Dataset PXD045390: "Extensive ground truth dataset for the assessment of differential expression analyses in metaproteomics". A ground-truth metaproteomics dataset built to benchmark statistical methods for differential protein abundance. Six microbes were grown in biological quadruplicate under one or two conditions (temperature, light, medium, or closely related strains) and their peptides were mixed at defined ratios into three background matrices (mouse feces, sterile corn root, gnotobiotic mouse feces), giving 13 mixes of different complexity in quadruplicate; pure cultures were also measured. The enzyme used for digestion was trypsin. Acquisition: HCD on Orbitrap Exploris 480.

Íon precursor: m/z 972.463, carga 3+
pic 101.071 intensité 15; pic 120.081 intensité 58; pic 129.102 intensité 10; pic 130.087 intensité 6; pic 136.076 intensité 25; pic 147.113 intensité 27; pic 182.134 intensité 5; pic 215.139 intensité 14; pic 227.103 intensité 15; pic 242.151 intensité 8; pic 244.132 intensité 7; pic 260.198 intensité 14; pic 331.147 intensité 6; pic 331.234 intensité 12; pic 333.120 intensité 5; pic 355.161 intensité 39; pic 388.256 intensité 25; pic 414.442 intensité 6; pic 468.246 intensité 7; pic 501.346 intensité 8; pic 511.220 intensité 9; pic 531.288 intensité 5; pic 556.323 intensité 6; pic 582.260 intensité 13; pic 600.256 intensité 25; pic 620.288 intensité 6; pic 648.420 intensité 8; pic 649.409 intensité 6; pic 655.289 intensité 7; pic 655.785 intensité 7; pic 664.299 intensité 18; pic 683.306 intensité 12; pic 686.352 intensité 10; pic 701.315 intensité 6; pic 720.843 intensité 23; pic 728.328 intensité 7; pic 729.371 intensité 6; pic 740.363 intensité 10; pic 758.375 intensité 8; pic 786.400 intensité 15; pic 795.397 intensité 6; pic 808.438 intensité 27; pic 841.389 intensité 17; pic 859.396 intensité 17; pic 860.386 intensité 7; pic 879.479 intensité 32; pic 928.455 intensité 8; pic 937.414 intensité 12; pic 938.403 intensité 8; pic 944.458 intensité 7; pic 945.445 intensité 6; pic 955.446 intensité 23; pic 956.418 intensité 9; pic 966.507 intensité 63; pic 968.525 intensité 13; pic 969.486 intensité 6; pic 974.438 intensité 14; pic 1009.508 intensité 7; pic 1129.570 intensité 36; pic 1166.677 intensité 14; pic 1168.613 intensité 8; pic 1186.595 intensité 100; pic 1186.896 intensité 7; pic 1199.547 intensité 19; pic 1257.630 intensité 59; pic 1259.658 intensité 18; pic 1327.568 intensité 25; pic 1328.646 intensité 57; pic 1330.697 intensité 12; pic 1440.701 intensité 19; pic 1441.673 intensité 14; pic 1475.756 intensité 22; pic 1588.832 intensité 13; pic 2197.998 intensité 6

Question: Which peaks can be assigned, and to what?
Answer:
101.07 → imm Q
120.08 → imm F
129.10 → y1-H2O
130.09 → y1-NH3
136.08 → imm Y
147.11 → y1
215.14 → a2
227.10 → int. PE
242.15 → int. QL
260.20 → y2
331.23 → y3
355.16 → int. PEQ
388.26 → y4
468.25 → int. PEQL
501.35 → y5
511.22 → b6-H2O
582.26 → b7-H2O
600.26 → b7
648.42 → y6
683.31 → b8-H2O
686.35 → int. PEQLFA
701.32 → b8
729.37 → y14-H2O++
786.40 → y15-NH3++
808.44 → y7
859.40 → b10
879.48 → y8
966.51 → y9
1129.57 → y10
1186.60 → y11
1257.63 → y12
1327.57 → b14
1328.65 → y13
1475.76 → y14
1588.83 → y15

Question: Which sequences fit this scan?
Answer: ELGGDGATGTNPEQLFAAGYSAC[Carbamidomethyl]FLGALK (99%)

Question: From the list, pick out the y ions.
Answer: y1, y2, y3, y4, y5, y6, y7, y8, y9, y10, y11, y12, y13, y14 and y15.

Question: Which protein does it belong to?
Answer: OsmC-like organic hydroperoxide resistance protein (RL1302, Q1MJR1, Rhizobium johnstonii), residues 35 to 63; number of other genes with the same peptide: 7.

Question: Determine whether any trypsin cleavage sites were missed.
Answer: The peptide contains none.

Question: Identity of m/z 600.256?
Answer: At m/z 600.256 the ion is b7, which denotes the first 7 residues (ELGGDGA), charge 1+.